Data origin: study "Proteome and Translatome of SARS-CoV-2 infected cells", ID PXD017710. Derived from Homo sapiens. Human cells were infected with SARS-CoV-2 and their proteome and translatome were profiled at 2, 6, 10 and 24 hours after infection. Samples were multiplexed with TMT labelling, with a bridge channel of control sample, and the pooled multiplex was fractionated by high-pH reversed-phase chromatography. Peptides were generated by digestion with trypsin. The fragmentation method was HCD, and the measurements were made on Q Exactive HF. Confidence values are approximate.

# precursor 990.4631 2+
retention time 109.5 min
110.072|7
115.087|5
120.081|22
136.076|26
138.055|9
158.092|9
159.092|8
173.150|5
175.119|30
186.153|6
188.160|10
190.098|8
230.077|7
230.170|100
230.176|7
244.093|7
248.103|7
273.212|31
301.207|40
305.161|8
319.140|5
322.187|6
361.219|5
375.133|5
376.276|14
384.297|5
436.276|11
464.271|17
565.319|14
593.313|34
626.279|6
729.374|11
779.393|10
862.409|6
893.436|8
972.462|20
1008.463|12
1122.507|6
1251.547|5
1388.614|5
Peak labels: imm. F (120.081), imm. Y (136.076), y1-17 (158.092), imm. W (159.092), y1 (175.119), internal-ND (230.077), intact tag (230.170), internal-NE (244.093), a1 (273.212), b1 (301.207), y2-17 (305.161), y2 (322.187), internal-NEM (375.133), a2 (436.276), b2 (464.271), a3 (565.319), b3 (593.313), y5 (729.374), b4 (779.393), b5 (893.436), y7 (972.462), b6 (1008.463), b7 (1122.507), b8 (1251.547)
Potential peptides:
1. [TMT6plex]-AYEWNDNEMYLFR (very high, 99%)
Modifications: a TMT 6/10/11-plex tag on the N-terminus; Theoretical neutral mass: 1978.9086 Da; Intensity explained: 80%; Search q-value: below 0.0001; From protein: Angiotensin-converting enzyme 2 (ACE2, Q9BYF1)